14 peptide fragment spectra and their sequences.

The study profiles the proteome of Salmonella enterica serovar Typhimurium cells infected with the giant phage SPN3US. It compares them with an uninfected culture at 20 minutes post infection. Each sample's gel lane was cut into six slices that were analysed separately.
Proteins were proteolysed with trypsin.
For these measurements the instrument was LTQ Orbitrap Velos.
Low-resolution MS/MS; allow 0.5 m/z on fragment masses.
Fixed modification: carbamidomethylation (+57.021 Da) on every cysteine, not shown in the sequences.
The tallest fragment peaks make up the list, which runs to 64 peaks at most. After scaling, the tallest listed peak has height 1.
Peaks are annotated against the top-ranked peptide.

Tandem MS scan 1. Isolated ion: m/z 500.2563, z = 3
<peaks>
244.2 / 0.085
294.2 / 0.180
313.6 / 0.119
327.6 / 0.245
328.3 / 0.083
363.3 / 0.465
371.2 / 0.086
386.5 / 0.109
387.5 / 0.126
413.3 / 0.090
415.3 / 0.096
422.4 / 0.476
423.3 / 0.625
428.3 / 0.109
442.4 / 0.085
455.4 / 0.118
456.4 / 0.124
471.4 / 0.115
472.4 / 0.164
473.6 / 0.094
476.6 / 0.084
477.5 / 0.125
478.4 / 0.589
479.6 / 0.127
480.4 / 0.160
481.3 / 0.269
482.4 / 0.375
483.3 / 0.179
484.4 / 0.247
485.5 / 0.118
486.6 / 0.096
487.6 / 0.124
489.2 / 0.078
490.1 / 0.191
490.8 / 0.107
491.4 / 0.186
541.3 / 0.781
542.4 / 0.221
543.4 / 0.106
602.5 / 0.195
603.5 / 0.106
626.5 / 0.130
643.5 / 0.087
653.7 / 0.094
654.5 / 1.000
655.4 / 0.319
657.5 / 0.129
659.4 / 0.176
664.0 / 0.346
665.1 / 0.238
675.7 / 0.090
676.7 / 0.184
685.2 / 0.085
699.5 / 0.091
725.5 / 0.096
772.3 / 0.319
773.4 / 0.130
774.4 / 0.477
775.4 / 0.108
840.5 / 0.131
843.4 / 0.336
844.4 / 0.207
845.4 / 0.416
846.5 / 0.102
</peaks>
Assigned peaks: 659.4 y4+, 774.4 y5+, 845.4 y6+, 423.3 y6++, 413.3 b4+, 484.4 b5+, 541.3 b6+, 654.5 b7+, 725.5 b8+, 363.3 b8++, 840.5 b9+, 542.4 b6+ isotope, 655.4 b7+ isotope, 775.4 y5+ isotope, 846.5 y6+ isotope
Interpretation: VAIEAGIADYWYK
Est. probability: 99%

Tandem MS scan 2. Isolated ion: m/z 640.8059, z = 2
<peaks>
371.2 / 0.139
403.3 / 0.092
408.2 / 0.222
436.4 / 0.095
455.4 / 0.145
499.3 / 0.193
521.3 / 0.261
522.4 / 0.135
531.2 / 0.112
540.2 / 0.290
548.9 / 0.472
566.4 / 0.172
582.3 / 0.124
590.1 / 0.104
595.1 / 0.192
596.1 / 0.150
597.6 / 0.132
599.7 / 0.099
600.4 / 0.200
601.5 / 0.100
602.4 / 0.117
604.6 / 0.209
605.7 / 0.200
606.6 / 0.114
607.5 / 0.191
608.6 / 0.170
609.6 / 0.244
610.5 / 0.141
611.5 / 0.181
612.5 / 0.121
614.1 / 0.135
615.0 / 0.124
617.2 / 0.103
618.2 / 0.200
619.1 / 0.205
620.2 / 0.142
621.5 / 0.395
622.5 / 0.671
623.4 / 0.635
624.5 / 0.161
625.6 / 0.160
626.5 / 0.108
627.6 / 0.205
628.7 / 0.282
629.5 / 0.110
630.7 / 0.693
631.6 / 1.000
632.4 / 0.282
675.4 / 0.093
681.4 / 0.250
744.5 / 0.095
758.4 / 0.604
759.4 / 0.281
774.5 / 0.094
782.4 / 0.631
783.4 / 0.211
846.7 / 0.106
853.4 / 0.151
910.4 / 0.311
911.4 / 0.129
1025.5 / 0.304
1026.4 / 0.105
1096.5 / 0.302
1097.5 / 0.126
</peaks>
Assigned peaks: 403.3 y3+, 566.4 y4+, 681.4 y5+, 782.4 y6+, 853.4 y7+, 910.4 y8+, 1025.5 y9+, 1096.5 y10+, 548.9 y10++, 371.2 b4+, 499.3 b6+, 582.3 b7-H2O+, 631.6 parent-H2O++, 783.4 y6+ isotope, 911.4 y8+ isotope, 1026.4 y9+ isotope, 1097.5 y10+ isotope
Interpretation: ALADGATDYLDR
Est. probability: 99%

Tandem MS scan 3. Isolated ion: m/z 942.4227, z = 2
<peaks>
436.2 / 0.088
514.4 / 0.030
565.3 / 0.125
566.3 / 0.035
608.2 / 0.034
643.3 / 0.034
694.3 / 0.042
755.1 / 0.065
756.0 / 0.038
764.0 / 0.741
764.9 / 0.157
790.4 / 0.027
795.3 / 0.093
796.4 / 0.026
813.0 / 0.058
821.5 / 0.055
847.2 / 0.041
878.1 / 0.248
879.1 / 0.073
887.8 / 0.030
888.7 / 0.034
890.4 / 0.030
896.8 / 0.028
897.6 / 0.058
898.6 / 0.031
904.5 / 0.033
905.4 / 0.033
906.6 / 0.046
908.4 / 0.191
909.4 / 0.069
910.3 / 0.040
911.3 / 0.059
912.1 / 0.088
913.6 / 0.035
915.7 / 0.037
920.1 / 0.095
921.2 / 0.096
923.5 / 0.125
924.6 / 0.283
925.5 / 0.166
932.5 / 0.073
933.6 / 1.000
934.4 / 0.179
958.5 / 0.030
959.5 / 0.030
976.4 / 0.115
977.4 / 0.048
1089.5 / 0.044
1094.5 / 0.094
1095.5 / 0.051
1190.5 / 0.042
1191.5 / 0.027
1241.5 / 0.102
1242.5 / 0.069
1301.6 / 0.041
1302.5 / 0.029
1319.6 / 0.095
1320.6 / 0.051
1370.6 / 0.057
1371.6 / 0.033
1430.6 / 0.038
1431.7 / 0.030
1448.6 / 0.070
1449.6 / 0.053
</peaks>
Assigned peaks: 436.2 y3+, 565.3 y4+, 694.3 y5+, 795.3 y6+, 908.4 y7+, 1094.5 y9+, 1241.5 y10+, 1370.6 y11+, 764.0 y12++, 821.5 y13++, 878.1 y14++, 514.4 b4+, 643.3 b5+, 790.4 b6+, 976.4 b8+, 1089.5 b9+, 1190.5 b10+, 1319.6 b11+, 1448.6 b12+, 890.4 y7-H2O+, 958.5 b8-H2O+, 1301.6 b11-H2O+, 1430.6 b12-H2O+, 933.6 parent-H2O++, 566.3 y4+ isotope, 796.4 y6+ isotope, 909.4 y7+ isotope, 977.4 b8+ isotope, 1095.5 y9+ isotope, 1191.5 b10+ isotope, 1242.5 y10+ isotope, 1320.6 b11+ isotope, 1371.6 y11+ isotope, 1449.6 b12+ isotope
Interpretation: ELDREFGELTEETCR
Est. probability: 99%

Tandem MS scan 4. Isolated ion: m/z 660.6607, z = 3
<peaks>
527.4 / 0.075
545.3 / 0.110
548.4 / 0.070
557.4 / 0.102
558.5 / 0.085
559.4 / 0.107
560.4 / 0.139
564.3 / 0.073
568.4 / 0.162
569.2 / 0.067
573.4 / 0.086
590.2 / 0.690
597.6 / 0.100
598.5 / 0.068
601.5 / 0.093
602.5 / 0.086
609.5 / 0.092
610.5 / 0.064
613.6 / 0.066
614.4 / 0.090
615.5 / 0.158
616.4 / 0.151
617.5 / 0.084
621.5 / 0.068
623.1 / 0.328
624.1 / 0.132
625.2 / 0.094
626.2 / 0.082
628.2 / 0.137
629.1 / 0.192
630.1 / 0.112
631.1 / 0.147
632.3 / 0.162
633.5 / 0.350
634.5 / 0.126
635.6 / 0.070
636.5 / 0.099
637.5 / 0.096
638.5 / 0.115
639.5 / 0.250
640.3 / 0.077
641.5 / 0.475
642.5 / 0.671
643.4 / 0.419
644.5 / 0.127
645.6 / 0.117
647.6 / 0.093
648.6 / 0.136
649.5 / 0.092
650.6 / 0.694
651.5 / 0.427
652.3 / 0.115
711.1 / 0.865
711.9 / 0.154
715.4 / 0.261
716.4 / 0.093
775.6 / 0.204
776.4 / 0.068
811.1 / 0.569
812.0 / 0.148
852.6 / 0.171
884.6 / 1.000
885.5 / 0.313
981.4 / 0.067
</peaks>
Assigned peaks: 715.4 y6+, 711.1 y12++, 775.6 y13++, 811.1 y14++, 884.6 y15++, 590.2 y15+++, 623.1 y16+++, 560.4 b5+, 633.5 b11++, 716.4 y6+ isotope
Interpretation: LVM[+15.9949]AEPEAHRDPLAMQR
Est. probability: 90%

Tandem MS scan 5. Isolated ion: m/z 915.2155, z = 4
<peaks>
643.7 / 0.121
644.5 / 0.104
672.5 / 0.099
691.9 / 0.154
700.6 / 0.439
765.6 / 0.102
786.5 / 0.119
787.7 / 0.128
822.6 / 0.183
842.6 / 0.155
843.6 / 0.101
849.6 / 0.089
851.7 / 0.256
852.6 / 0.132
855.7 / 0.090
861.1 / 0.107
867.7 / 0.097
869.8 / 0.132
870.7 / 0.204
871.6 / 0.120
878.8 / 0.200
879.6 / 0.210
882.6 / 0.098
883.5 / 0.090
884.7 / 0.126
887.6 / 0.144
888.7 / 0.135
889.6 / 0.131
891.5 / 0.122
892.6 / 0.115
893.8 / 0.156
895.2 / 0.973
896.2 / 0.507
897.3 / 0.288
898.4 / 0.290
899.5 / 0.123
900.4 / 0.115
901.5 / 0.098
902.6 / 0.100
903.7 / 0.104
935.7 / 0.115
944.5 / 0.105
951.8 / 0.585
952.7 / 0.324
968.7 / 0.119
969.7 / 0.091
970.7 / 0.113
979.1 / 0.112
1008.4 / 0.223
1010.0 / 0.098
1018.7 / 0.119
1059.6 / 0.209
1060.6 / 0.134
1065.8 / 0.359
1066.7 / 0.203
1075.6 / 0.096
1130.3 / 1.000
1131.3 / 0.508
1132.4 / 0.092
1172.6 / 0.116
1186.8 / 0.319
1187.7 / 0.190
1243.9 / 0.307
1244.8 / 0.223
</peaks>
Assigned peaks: 895.2 y16++, 951.8 y17++, 1008.4 y18++, 1065.8 y19++, 1130.3 y20++, 1186.8 y21++, 1243.9 y22++, 672.5 b6+, 786.5 b7+, 944.5 b9+, 1059.6 b10+, 1172.6 b11+, 700.6 b13++, 822.6 b15++, 935.7 b17++, 979.1 b18++, 1060.6 b10+ isotope
Interpretation: RTEITANSADINIEDLISQEDVVVTLSHQGYVK
Est. probability: 90%

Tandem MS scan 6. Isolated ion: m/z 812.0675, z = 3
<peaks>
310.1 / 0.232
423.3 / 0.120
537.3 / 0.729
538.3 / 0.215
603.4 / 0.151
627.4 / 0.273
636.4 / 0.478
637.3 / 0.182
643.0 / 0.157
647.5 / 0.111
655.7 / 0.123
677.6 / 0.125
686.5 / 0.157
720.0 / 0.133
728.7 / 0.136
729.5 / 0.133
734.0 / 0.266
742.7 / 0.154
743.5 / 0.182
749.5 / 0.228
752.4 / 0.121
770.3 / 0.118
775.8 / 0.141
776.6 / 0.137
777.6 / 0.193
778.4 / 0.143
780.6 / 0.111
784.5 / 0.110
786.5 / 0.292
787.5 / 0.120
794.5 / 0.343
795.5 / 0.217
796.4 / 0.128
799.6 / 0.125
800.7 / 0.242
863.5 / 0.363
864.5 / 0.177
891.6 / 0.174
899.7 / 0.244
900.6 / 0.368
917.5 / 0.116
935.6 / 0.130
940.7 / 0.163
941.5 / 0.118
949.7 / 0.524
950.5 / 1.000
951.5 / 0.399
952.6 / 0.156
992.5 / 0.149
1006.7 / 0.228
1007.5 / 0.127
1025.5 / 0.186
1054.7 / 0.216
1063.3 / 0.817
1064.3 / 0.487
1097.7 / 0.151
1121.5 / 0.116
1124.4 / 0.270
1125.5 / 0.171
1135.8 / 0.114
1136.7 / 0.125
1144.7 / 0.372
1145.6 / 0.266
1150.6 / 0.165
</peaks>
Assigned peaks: 310.1 y2+, 423.3 y3+, 537.3 y4+, 636.4 y5+, 749.5 y6+, 863.5 y7+, 950.5 y8+, 1150.6 y10+, 1025.5 b8+, 643.0 b10++, 686.5 b11++, 786.5 b13++, 949.7 b16++, 1006.7 b17++, 1063.3 b18++, 1144.7 b19++, 734.0 b12-H2O++, 538.3 y4+ isotope, 637.3 y5+ isotope, 864.5 y7+ isotope, 951.5 y8+ isotope
Interpretation: LQDDKDFYVCSLSNLVNIYK
Est. probability: 99%

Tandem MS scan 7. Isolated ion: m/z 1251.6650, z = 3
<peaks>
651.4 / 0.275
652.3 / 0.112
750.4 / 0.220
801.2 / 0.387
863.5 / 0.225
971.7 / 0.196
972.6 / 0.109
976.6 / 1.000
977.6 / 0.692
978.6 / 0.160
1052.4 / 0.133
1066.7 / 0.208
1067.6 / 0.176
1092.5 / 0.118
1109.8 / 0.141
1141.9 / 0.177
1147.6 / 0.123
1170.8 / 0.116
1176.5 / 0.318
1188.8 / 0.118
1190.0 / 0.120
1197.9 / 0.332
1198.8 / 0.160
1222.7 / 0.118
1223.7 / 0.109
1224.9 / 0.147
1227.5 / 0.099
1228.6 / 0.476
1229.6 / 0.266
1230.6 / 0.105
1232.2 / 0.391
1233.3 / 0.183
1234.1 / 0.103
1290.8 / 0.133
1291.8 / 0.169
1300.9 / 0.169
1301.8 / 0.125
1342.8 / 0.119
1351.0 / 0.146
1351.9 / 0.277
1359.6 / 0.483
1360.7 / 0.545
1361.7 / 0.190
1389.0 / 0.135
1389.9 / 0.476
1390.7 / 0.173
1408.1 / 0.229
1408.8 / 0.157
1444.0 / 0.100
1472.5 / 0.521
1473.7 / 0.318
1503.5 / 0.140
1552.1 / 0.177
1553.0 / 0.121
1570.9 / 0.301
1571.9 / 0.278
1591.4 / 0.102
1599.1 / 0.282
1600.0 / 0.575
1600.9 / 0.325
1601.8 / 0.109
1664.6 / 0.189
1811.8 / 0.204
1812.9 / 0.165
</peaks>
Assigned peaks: 651.4 y5+, 750.4 y6+, 863.5 y7+, 976.6 y8+, 1359.6 y12+, 1600.9 y14+, 801.2 y14++, 971.7 y17++, 1232.2 y22++, 1300.9 y23++, 1408.1 y25++, 1570.9 y29++, 1066.7 y30+++, 1109.8 y31+++, 1147.6 y32+++, 1176.5 y33+++, 1290.8 b13+, 1197.9 b23++, 1552.1 b30++, 1228.6 y11-NH3+, 1291.8 y23-H2O++, 1188.8 b23-H2O++, 652.3 y5+ isotope, 977.6 y8+ isotope, 1229.6 y11-NH3+ isotope, 1601.8 y14+ isotope
Interpretation: LLSLEGPTGALTHGTFTDLLDKLNPGDLLVFNNTR
Est. probability: 90%

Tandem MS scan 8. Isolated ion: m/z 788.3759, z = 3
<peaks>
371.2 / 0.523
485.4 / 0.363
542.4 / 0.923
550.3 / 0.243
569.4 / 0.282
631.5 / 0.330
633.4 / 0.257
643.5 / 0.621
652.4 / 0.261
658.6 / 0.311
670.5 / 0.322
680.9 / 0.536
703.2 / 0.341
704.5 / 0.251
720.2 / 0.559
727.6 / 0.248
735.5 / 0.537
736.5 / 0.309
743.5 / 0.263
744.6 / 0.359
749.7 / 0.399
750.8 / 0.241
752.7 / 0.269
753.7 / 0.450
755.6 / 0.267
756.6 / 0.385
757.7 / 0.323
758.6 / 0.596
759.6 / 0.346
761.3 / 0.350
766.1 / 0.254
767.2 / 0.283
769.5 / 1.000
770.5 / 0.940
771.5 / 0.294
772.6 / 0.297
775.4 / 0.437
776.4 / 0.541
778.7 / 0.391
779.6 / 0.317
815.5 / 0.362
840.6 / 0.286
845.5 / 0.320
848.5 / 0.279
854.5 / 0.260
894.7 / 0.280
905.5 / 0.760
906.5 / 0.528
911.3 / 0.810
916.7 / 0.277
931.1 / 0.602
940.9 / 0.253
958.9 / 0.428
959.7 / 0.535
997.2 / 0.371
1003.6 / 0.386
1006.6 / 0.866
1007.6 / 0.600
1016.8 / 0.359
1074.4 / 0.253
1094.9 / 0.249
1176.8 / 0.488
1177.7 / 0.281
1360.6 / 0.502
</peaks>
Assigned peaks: 371.2 y3+, 542.4 y5+, 643.5 y6+, 756.6 y7+, 916.7 y8+, 1003.6 y9+, 631.5 b13++, 1360.6 b14+, 680.9 b14++, 911.3 b18++, 997.2 b20++, 1094.9 b22++, 485.4 y4+ or b6+
Interpretation: DGPSAGIAM[+15.9949]CTALVSCLTGNPVR
Est. probability: 90%

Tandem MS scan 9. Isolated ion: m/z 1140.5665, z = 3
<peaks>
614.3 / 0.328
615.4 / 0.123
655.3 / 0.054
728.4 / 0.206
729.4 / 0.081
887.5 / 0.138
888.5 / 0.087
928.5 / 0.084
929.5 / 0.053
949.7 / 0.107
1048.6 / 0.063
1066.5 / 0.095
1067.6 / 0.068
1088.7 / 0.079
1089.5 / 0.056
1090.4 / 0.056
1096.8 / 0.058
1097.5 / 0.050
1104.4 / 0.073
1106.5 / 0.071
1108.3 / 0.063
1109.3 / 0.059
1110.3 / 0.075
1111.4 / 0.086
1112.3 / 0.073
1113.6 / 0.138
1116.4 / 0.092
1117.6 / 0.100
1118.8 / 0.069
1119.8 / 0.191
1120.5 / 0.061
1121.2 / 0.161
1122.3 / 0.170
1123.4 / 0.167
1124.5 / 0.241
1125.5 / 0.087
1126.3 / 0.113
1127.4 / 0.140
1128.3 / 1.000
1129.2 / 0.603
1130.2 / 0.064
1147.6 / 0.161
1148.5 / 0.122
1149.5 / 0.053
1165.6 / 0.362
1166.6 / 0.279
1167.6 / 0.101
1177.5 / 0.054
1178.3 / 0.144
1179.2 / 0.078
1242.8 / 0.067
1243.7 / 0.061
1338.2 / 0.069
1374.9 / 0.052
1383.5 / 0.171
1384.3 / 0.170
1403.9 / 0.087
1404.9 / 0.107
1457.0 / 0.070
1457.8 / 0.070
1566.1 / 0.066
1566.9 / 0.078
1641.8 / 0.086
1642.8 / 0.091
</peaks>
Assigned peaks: 614.3 y5+, 728.4 y6+, 928.5 y8+, 949.7 y17++, 1128.3 y20++, 1177.5 y21++, 1383.5 y25++, 1457.0 y26++, 655.3 b6+, 1066.5 b10+, 1165.6 b11+, 1110.3 b21++, 1403.9 b26++, 1566.1 b29++, 1048.6 b10-H2O+, 1147.6 b11-H2O+, 615.4 y5+ isotope, 729.4 y6+ isotope, 929.5 y8+ isotope, 1067.6 b10+ isotope, 1148.5 b11-H2O+ isotope
Interpretation: GTSVYFPSQVVPM[+15.9949]LPEVLSNGLCSLNPQVDR
Est. probability: 90%

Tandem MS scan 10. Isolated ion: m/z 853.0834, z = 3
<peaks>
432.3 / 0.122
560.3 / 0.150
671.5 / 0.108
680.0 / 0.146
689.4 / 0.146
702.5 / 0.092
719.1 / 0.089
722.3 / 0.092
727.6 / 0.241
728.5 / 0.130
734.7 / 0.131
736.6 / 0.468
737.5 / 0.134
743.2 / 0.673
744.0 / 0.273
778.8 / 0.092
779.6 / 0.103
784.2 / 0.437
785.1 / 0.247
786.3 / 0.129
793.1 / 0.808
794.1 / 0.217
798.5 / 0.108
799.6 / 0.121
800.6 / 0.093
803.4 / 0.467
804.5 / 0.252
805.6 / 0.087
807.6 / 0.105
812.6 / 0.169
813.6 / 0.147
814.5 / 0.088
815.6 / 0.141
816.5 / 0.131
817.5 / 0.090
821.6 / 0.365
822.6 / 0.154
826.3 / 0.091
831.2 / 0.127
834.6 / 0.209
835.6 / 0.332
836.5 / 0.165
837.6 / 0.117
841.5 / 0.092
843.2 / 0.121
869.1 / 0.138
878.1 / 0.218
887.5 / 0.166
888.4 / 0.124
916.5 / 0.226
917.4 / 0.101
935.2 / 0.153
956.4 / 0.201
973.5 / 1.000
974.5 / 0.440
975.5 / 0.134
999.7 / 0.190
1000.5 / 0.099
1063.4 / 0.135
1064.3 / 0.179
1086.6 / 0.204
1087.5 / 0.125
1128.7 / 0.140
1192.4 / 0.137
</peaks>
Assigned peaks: 432.3 y3+, 560.3 y4+, 689.4 y5+, 803.4 y6+, 916.5 y7+, 973.5 y8+, 1086.6 y9+, 702.5 y12++, 826.3 b7+, 680.0 b12++, 736.6 b13++, 793.1 b14++, 821.6 b15++, 878.1 b16++, 935.2 b17++, 999.7 b18++, 1192.4 b21++, 956.4 y8-NH3+, 784.2 b14-H2O++, 804.5 y6+ isotope, 917.4 y7+ isotope, 974.5 y8+ isotope, 1087.5 y9+ isotope
Interpretation: IHNGEM[+15.9949]QQTVFGILGINEQEQR
Est. probability: 99%

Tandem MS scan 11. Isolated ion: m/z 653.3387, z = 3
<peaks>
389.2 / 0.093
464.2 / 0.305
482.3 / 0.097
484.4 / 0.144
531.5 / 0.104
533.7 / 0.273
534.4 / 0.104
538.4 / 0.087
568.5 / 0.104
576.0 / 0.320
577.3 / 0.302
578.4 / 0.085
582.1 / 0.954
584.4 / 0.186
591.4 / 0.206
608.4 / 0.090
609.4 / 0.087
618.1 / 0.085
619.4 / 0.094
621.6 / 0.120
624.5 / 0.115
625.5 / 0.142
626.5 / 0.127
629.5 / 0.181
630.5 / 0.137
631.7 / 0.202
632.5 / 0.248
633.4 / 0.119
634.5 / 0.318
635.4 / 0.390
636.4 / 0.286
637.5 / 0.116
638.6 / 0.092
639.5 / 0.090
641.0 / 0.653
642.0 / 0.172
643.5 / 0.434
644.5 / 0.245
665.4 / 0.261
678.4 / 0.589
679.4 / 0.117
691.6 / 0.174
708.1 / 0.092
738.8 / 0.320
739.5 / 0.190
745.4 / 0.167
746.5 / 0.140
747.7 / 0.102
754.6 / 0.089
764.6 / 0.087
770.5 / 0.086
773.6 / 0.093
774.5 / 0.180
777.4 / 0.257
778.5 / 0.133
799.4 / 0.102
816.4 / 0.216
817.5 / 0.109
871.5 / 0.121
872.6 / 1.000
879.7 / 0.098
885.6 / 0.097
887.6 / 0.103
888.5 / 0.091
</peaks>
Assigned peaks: 464.2 y3+, 577.3 y4+, 678.4 y5+, 777.4 y6+, 665.4 y12++, 774.5 y14++, 872.6 y16++, 482.3 b5+, 591.4 b12++, 641.0 b13++, 691.6 b14++, 578.4 y4+ isotope, 679.4 y5+ isotope, 778.5 y6+ isotope
Interpretation: DVPVAFPDGLGLVTICER
Est. probability: 90%

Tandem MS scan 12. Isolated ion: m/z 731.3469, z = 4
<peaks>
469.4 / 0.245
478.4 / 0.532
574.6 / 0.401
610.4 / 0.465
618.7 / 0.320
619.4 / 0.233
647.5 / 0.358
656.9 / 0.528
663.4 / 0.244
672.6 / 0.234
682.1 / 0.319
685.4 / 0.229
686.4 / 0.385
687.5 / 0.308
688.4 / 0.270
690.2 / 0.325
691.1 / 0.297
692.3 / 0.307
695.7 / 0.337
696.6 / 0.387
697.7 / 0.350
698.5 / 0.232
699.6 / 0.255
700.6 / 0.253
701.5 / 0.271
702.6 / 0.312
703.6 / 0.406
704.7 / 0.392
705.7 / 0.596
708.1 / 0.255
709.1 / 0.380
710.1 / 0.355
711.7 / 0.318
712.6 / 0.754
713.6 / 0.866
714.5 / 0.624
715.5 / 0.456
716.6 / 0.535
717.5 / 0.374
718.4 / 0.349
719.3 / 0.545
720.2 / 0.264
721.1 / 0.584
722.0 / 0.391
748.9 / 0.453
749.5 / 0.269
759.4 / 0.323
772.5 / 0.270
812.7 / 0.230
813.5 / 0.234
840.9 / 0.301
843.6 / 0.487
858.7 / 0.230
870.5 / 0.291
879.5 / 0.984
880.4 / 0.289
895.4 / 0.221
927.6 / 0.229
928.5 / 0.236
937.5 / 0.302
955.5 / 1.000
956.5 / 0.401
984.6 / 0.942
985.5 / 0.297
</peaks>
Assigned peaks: 672.6 y6+, 759.4 y7+, 858.7 y8+, 955.5 y9+, 647.5 y12++, 879.5 b14++, 984.6 b16++, 870.5 b14-H2O++, 610.4 b5+ or b10++, 956.5 y9+ isotope
Interpretation: FHDIPGM[+15.9949]EYLCYSQPLPVSDATPLR
Est. probability: 90%

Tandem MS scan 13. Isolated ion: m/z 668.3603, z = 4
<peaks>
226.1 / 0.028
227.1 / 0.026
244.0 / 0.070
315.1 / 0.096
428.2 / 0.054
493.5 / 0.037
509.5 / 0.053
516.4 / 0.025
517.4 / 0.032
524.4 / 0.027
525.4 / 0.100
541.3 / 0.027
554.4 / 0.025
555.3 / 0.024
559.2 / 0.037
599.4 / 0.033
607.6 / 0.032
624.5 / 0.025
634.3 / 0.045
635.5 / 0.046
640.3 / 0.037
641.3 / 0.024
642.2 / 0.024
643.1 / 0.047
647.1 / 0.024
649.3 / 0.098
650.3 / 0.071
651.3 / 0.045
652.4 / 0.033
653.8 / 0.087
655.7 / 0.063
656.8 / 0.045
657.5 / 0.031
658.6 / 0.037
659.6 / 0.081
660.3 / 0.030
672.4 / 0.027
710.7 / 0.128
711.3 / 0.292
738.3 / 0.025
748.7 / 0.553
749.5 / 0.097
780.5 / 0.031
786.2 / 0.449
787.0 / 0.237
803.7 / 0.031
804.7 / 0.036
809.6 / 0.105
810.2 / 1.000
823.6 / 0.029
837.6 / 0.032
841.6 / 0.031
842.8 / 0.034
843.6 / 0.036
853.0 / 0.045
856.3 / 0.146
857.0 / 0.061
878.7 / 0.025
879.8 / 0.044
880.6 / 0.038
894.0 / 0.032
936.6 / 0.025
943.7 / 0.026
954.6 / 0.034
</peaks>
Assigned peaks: 672.4 y6+, 711.3 y13++, 837.6 y15++, 748.7 y20+++, 810.2 y22+++, 244.0 b2+, 315.1 b3+, 428.2 b4+, 541.3 b5+, 856.3 a8+, 786.2 b14++ or y21+++
Interpretation: NEALITEILHDHAIDTVIHFAGLK
Est. probability: 99%

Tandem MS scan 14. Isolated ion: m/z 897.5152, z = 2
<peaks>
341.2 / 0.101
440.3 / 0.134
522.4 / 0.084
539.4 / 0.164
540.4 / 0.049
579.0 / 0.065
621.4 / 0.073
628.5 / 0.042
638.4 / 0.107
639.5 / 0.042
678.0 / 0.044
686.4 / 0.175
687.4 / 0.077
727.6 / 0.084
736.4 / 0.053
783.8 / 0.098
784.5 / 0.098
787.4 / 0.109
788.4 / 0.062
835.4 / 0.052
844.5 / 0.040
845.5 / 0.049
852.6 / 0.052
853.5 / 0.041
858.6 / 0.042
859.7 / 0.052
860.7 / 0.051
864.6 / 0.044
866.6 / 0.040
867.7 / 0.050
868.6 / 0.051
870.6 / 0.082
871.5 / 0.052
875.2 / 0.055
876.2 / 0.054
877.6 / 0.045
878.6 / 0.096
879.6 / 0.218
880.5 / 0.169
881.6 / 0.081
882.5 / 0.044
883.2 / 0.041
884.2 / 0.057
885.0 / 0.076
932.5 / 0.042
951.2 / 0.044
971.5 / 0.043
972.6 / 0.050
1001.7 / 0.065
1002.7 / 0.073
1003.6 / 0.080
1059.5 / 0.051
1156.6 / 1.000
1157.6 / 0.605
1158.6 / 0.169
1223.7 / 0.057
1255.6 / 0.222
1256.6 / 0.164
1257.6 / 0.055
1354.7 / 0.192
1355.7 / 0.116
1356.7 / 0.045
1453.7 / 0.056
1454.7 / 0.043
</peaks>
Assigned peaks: 736.4 y6+, 835.4 y7+, 972.6 y8+, 1059.5 y9+, 1156.6 y10+, 579.0 y10++, 1255.6 y11+, 628.5 y11++, 1354.7 y12+, 678.0 y12++, 1453.7 y13+, 727.6 y13++, 783.8 y14++, 341.2 b3+, 440.3 b4+, 539.4 b5+, 638.4 b6+, 522.4 b5-NH3+, 621.4 b6-NH3+, 540.4 b5+ isotope, 639.5 b6+ isotope, 1157.6 y10+ isotope, 1256.6 y11+ isotope, 1355.7 y12+ isotope, 1454.7 y13+ isotope
Interpretation: NILVVVPSHVFSDVLR
Est. probability: 99%